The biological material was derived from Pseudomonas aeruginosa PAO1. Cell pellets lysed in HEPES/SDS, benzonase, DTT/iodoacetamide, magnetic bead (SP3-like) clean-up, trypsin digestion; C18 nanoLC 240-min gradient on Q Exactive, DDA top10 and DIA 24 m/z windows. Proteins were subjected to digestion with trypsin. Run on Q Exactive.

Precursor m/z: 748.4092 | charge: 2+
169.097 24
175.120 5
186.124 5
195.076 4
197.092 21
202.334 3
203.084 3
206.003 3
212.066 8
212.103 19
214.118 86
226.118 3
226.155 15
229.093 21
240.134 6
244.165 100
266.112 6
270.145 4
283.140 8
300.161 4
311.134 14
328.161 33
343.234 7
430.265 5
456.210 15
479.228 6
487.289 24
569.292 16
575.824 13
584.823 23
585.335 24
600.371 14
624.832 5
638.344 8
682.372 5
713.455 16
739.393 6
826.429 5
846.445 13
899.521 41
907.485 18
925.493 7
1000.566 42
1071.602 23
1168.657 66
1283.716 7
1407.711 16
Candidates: {"VNNPATGEIIGSVPK": "very high, 99%"}
Modifications: none
Elemental formula: C65H110N18O22
Theoretical neutral mass: 1494.8042 Da
Mass error: -0.2 ppm
Explained intensity: 78%
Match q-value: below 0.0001
From protein: Glutarate-semialdehyde dehydrogenase (davD, Q9I6M5)
Taxon: Pseudomonas aeruginosa
Stretches of unproven order: V1-N2, G7-E8, P14-K15
Assigned peaks:
- 244.165: y2
- 343.234: y3
- 430.265: y4
- 487.289: y5
- 600.371: y6
- 713.455: y7
- 899.521: y9
- 1000.566: y10
- 1071.602: y11
- 1168.657: y12
- 214.118: b2
- 328.161: b3
- 226.155: y2-H2O
- 575.824: y12-H2O^2
- 197.092: b2-NH3
- 311.134: b3-NH3
- 479.228: b5-NH3
- 186.124: a2
- 169.097: internal PA
- 212.103: internal NP
- 229.093: internal NN
- 270.145: internal PAT
- 283.140: internal NPA
- 456.210: internal PATGE
- 569.292: internal PATGEI